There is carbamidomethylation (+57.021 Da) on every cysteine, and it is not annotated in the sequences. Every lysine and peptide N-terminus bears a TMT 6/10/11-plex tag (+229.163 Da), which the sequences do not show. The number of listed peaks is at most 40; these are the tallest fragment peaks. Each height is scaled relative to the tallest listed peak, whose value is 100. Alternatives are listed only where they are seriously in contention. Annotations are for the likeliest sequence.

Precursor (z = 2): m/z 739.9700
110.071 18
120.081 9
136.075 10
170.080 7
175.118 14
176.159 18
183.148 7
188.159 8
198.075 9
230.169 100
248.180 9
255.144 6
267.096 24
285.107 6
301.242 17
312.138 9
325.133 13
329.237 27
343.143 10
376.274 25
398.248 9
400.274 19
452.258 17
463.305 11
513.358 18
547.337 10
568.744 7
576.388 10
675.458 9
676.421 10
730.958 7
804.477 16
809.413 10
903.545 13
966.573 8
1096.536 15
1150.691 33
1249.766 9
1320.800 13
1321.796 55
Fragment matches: 376.274 (y1); 463.305 (y2); 576.388 (y3); 675.458 (y4); 966.573 (y6); 1150.691 (y8); 329.237 (b1); 400.274 (b2); 513.358 (b3); 676.421 (b4); 804.477 (b5); 903.545 (b6); 301.242 (a1); 730.958 (prec-H2O(2+)); 136.075 (Imm-Y); 230.169 (intact tag)
Top hit: VALYQVLSK (secure)
Modified residues: only the fixed ones | Chemical formula: C64[13C]8H121N13[15N]2O17 | Calculated monoisotopic mass: 1477.9274 Da | Precursor error: -1.3 ppm | Cleavages seen: 8 of 8 | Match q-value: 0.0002 | Neutral mass: 1477.925 Da | Stretches of unproven order: none

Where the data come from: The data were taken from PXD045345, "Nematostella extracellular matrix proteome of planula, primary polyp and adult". Sample origin: Nematostella vectensis. Sample details: material: decellularized mesoglea (extracellular matrix). The protease here was trypsin. Instrument for these spectra: Q Exactive.